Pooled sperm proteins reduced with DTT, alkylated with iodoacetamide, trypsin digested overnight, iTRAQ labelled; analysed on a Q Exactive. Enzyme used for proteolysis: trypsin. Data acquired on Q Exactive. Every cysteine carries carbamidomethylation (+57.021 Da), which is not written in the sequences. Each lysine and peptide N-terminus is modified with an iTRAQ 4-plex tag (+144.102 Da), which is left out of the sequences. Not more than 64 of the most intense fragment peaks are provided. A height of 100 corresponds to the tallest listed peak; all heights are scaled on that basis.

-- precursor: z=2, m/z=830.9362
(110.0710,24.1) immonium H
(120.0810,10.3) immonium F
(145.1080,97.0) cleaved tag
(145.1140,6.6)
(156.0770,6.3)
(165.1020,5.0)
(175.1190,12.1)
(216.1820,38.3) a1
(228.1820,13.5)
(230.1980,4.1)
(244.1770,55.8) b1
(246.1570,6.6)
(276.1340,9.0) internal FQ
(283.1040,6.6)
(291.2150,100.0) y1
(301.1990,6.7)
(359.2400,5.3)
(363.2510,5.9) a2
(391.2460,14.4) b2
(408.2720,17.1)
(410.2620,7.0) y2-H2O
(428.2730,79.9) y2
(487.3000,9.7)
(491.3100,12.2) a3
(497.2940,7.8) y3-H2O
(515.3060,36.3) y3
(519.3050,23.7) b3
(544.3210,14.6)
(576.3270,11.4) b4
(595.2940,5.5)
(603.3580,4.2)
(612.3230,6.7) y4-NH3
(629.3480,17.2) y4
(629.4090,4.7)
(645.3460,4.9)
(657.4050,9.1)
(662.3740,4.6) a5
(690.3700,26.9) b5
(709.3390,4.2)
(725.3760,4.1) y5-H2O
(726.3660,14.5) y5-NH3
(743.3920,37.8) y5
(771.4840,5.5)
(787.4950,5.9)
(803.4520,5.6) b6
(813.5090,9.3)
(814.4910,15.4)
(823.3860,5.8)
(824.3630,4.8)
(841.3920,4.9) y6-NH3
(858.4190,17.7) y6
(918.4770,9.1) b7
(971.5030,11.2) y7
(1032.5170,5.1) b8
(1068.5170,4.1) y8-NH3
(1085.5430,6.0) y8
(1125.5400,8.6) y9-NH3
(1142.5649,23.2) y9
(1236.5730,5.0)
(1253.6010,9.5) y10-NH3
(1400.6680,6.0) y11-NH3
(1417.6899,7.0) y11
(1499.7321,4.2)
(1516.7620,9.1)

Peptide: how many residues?
12 residues long.

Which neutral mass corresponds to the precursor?
1659.858 Da, from (m/z − 1.00728) × 2.

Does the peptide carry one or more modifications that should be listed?
Nope.

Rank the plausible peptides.
VFQGNLDNNSHK (confidence 99%)

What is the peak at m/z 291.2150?
m/z: 291.2150 | Ion: y1 | Description: the last residue (K), charge 1+

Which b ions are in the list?
b1, b2, b3, b4, b5, b6, b7 and b8.